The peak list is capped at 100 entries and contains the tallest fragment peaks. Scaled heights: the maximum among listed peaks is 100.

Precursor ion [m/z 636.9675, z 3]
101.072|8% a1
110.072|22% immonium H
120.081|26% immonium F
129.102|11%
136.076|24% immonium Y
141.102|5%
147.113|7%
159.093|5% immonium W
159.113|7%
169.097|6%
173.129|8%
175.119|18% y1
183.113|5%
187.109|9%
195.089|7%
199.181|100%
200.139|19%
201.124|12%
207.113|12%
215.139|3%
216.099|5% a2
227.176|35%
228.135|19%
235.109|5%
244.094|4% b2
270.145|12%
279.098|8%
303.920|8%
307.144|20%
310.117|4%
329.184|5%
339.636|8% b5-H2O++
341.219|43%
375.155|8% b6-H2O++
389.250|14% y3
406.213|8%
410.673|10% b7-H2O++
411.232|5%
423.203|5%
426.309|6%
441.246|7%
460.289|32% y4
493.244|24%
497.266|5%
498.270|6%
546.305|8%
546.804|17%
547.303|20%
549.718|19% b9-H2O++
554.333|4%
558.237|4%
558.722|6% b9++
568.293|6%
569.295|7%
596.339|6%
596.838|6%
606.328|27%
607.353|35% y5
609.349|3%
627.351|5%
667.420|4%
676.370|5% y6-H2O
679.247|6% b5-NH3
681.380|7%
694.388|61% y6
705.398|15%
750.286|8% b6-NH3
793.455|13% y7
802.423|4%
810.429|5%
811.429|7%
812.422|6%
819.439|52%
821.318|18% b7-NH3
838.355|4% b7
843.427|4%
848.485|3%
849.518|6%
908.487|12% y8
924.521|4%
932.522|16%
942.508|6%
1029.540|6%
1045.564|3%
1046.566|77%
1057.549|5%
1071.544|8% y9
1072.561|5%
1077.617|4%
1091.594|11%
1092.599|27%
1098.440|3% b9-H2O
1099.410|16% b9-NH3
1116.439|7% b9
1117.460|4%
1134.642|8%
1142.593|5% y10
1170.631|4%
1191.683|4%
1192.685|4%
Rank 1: QDWEHAAYDVSFATIR (confidence 99%)
PTMs: none | Monoisotopic mass: 1907.8802 Da | Bonds covered: 10 of 15 | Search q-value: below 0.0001 | Protein match: Signal transducer and activator of transcription 1 (Stat1, P42225) | Position in protein: 41-56 | Order not fixed by the main ion series: Q1-D2, W3-A6, T14-I15

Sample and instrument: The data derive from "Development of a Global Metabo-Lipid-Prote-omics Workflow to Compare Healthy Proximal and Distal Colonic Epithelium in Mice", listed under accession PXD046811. The sample analysed here came from Mus musculus. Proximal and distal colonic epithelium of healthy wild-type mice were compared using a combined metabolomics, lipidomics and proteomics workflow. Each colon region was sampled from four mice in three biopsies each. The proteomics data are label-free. For digestion, trypsin was used. MS instrument: Q Exactive HF-X | fragmentation: HCD.